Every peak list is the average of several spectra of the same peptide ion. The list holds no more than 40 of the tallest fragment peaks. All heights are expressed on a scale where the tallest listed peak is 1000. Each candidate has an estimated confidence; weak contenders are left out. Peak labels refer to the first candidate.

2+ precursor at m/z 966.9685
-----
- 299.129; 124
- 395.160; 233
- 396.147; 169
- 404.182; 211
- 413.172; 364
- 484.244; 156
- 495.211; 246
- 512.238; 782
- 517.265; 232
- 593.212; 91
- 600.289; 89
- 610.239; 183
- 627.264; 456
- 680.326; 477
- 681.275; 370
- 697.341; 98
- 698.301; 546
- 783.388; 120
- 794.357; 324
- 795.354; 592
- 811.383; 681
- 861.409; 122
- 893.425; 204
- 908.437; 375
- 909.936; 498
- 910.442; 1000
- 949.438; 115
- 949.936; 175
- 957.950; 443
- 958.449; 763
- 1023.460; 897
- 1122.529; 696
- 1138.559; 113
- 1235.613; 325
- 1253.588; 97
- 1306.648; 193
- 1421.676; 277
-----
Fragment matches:
mz,ion
404.182,y3 +NDR
517.265,y4 +L
680.326,y5 +Y
795.354,y6 +D
908.437,y7 +L
1023.460,y8 +D
1122.529,y9 +V
1235.613,y10 +L
1306.648,y11 +A
1421.676,y12 +D
861.409,y15^2 +SNV
909.936,y16^2 +P
299.129,b3 +NPS
413.172,b4 +N
512.238,b5 +V
627.264,b6 +D
698.301,b7 +A
811.383,b8 +L
910.442,b9 +V
1138.559,b11 +DL
1253.588,b12 +D
395.160,b4-H2O
396.147,b4-NH3
495.211,b5-NH3
610.239,b6-NH3
681.275,b7-NH3
794.357,b8-NH3
893.425,b9-NH3
484.244,a5
783.388,a8
957.950,prec-H2O^2
958.449,prec-NH3^2
Best candidate: NPSNVDALVDLDYLNDR
Reliability: near certain
Formula: C82H129N23O31
Intensity explained: 96%
Order taken from the database: N15-R17

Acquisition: Biological source: Zea mays. The fragmentation method was CID.